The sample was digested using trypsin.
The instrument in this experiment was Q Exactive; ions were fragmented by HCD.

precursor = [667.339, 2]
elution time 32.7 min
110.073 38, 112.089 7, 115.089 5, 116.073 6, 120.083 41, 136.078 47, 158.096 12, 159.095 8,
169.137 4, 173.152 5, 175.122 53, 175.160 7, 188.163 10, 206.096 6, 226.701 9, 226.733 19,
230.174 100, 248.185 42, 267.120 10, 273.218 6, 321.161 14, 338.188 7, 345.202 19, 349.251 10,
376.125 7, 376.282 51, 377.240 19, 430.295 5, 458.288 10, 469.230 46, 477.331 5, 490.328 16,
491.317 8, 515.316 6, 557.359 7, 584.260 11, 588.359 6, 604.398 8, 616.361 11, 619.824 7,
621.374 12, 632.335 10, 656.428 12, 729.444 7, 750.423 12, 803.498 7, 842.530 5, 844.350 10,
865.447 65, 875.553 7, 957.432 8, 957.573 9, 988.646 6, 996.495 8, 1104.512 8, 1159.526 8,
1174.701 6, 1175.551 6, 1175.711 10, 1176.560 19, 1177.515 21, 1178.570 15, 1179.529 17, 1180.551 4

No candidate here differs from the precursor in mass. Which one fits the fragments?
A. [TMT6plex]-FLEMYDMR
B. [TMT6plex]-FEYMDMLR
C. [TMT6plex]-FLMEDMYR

The answer is C, [TMT6plex]-FLMEDMYR. How many b and y ions match? 8 for A, 4 for B and 12 for C.

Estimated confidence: 0.99
Fragment ions: y1 at 175.12, y2 at 338.19, y3 at 469.23, y4 at 584.26, y6 at 844.35, y7 at 957.43, b1 at 377.24, b2 at 490.33, b3 at 621.37, b4 at 750.42, b5 at 865.45, b6 at 996.50, y1-17 at 158.10, y2-17 at 321.16, a1 at 349.25, internal MED at 376.13, imm R-17 at 112.09, imm F at 120.08, imm Y at 136.08, whole tag at 230.17